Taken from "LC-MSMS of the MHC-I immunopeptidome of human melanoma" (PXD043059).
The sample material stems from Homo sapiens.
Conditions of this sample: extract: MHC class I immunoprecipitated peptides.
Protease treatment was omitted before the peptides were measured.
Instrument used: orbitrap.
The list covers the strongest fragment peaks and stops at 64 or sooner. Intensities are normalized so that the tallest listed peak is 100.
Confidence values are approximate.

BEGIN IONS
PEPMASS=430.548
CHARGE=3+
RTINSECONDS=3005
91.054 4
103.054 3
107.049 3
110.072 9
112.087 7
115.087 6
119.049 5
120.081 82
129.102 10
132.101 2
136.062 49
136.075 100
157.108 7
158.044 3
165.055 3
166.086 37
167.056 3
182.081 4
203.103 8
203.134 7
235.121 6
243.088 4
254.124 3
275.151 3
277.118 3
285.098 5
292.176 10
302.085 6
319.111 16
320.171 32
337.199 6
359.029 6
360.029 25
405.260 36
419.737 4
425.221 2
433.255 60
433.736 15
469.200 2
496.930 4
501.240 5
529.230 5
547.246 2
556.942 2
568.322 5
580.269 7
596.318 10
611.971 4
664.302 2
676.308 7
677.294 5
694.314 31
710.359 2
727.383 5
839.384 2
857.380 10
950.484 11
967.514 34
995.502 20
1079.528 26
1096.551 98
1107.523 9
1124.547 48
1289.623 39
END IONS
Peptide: RYIYNREEF
Probability correct: 99%
Modifications: none
Matched intensity: 72%
Backbone bonds with an ion: 7 of 8
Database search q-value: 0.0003
Species: Homo sapiens
Marked peaks: 166.086 = y1+ | 580.269 = y4+ | 694.314 = y5+ | 857.380 = y6+ | 320.171 = b2+ | 433.255 = b3+ | 596.318 = b4+ | 710.359 = b5+ | 433.736 = b6++ | 995.502 = b7+ | 1124.547 = b8+ | 277.118 = y2-H2O+ | 676.308 = y5-H2O+ | 677.294 = y5-NH3+ | 425.221 = b6-NH3++ | 1107.523 = b8-NH3+ | 292.176 = a2+ | 405.260 = a3+ | 568.322 = a4+ | 967.514 = a7+ | 1096.551 = a8+ | 1289.623 = precursor+ | 112.087 = imm R-NH3 | 120.081 = imm F | 136.075 = imm Y